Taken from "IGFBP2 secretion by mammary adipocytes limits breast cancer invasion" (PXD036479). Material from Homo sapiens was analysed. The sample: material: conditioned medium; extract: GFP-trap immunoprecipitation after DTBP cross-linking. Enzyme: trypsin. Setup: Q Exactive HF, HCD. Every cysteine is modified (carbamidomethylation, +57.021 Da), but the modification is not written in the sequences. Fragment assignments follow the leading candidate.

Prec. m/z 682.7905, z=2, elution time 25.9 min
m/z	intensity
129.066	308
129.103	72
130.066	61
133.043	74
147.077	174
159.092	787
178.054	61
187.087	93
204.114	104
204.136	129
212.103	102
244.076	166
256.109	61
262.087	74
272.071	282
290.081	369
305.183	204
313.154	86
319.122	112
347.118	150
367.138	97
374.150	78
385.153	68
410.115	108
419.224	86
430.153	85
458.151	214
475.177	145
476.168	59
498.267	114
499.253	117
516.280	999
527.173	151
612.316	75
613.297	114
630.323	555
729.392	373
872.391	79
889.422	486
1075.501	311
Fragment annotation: y5 516.280, imm. W 159.092, y6 630.323, y8 889.422, y7 729.392, b2 290.081, y9 1075.501, b2-H2O 272.071, b3-H2O 458.151, y3 305.183, int CW 347.118, y2 204.136, y5-NH3 499.253, y6-NH3 613.297, y5-H2O 498.267, int CW-CO 319.122, int NP 212.103, y4 419.224, int PNT 313.154, y8-NH3 872.391, int CVN 374.150, y6-H2O 612.316, a2 262.087, imm. C(cam) 133.043, y1-H2O 129.103
Suggested sequence: ECWCVNPNTGK
Probability: 0.99
Competing matches: none
Formula: C56H85N17O19S2; Calculated mass: 1363.5649 Da; Explained intensity: 78%; Cleavages seen: 8 of 10; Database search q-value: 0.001; Organism: Homo sapiens; Observed mass: 1363.566 Da